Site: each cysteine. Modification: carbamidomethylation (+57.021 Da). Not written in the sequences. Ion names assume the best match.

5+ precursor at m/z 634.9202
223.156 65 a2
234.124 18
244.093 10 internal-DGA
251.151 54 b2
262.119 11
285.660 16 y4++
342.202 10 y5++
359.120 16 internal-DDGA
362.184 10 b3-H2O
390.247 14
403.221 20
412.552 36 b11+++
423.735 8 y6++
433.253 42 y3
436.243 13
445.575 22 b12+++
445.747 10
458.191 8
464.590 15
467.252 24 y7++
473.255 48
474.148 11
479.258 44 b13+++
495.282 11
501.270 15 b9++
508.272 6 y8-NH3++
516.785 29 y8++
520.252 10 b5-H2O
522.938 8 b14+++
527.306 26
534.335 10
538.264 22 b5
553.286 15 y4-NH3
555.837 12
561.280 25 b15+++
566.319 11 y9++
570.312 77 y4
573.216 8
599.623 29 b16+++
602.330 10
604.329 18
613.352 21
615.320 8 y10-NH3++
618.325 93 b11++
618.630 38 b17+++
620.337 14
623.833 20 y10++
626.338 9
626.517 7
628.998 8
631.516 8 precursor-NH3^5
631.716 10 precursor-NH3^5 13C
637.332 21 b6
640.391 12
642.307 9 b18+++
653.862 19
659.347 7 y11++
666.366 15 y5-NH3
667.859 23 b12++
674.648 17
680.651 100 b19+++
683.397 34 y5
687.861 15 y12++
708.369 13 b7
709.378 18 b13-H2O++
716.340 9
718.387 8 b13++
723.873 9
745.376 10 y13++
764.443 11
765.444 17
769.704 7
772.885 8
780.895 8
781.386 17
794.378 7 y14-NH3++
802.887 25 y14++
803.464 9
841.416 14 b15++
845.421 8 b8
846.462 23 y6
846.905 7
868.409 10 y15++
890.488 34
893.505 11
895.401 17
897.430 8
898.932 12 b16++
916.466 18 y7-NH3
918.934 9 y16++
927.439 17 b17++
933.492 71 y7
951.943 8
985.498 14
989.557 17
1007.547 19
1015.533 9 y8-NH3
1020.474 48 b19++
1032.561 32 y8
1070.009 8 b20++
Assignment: HIESAVAHRPHVTMDDGADVVSYLHSK(carb)R
Confidence: good
Theoretical neutral mass: 3169.5476 Da
Precursor mass error: +5.4 ppm
Neutral mass: 3169.565 Da

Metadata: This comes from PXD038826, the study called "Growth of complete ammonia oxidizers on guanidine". Species: Candidatus Nitrospira inopinata. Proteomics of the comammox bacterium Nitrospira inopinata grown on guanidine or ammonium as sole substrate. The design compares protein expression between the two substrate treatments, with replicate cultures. The peptides come from proteins digested with trypsin. Mass spectrometer Q Exactive HF, fragmentation HCD.